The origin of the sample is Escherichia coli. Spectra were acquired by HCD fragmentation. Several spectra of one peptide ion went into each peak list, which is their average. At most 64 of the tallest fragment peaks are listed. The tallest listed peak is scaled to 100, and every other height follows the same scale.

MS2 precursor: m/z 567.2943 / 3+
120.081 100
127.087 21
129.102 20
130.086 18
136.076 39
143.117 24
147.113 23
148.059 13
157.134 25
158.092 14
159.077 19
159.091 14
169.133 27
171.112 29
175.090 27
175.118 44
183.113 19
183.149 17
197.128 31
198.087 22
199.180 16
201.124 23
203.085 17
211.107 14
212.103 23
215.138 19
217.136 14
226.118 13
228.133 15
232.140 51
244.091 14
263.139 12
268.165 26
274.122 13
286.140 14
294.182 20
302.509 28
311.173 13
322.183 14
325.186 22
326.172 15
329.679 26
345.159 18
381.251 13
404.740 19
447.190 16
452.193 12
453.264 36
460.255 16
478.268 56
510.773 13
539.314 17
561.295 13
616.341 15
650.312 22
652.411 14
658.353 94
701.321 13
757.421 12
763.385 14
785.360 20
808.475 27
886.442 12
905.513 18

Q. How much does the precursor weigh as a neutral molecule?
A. The value is 1698.861 Da, the product of (m/z − 1.00728) and 3.

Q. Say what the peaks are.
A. 158.092 [y1-NH3+], 175.090 [a2+], 175.118 [y1+], 203.085 [b2+], 228.133 [int LGG], 232.140 [y2+], 244.091 [int GGE], 274.122 [b3+], 286.140 [int LDG], 326.172 [int EVP], 329.679 [y6++], 345.159 [b4+], 460.255 [y4+], 561.295 [y5+], 658.353 [y6+], 701.321 [b8+], 757.421 [y7+]

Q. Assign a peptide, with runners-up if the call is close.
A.
1. AMAALGGEIEVPTLDGR (prob. 0.99)

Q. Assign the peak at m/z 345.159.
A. The ion at m/z 345.159 is b4+, corresponding to the first 4 residues (AMAA), charge 1+.

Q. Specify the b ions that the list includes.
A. b2, b3, b4 and b8.